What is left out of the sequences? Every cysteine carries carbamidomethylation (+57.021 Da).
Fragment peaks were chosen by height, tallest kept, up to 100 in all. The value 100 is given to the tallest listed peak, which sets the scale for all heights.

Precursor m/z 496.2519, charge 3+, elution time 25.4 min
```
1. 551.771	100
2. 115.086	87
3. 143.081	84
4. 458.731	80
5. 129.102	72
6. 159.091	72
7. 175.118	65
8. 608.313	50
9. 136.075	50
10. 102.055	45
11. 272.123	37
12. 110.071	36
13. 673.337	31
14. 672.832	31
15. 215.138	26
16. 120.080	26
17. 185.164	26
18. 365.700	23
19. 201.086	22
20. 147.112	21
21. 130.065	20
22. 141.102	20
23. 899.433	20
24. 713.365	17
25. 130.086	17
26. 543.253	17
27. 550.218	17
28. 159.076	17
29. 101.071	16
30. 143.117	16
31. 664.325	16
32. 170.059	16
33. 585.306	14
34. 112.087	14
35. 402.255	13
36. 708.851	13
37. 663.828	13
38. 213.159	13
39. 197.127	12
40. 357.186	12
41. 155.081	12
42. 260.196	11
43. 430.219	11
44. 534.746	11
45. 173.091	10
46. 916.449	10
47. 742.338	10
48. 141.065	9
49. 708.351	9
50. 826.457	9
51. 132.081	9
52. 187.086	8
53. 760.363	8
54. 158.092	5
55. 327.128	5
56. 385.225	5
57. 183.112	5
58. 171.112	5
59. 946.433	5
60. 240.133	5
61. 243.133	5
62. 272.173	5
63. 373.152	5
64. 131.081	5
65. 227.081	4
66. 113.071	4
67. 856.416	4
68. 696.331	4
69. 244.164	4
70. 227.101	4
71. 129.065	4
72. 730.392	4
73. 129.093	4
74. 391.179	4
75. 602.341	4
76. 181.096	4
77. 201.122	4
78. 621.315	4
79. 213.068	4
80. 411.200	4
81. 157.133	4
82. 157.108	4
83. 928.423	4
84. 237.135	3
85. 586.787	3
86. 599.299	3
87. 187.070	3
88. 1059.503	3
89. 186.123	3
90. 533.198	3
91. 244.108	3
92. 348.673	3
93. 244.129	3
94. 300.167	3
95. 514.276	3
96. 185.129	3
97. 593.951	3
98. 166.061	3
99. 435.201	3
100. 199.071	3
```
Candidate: AAELWGEQAEARR, near certain
Modified residues: none
Precursor mass error: +1.0 ppm
Matched intensity: 64%
Bond coverage: 9 of 12
Protein's organism: Homo sapiens
Fragment ions:
* 101.071 = immonium Q
* 102.055 = immonium E
* 112.087 = immonium R-NH3
* 115.086 = a2
* 143.081 = b2
* 157.108 = y1-H2O
* 158.092 = y1-NH3
* 159.076 = internal-GE-CO
* 159.091 = immonium W
* 173.091 = internal-AE-CO
* 175.118 = y1
* 187.070 = internal-GE
* 201.086 = internal-AE
* 215.138 = internal-EL-CO
* 243.133 = internal-EL
* 244.108 = internal-WG
* 244.129 = a3
* 272.123 = b3
* 272.173 = internal-LW-CO
* 300.167 = internal-LW
* 357.186 = y6-NH3 2+
* 365.700 = y6 2+
* 373.152 = internal-WGE
* 385.225 = y3-NH3
* 402.255 = y3
* 430.219 = y7 2+
* 458.731 = y8 2+
* 514.276 = y4-NH3
* 543.253 = y9-NH3 2+
* 551.771 = y9 2+
* 585.306 = y5-NH3
* 608.313 = y10 2+
* 663.828 = y11-H2O 2+
* 664.325 = y11-NH3 2+
* 672.832 = y11 2+
* 673.337 = y11 2+ 13C
* 708.351 = y12 2+
* 708.851 = y12 2+ 13C
* 713.365 = y6-NH3
* 730.392 = y6
* 899.433 = y8-NH3
* 916.449 = y8

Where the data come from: Taxonomy: Homo sapiens. Experimental condition: strain: ZR-75-1; material: cultured breast cancer cells; health: breast carcinoma cell line; method: label-free LC-MS/MS, Q Exactive. The digest was prepared with trypsin. The fragmentation method was HCD.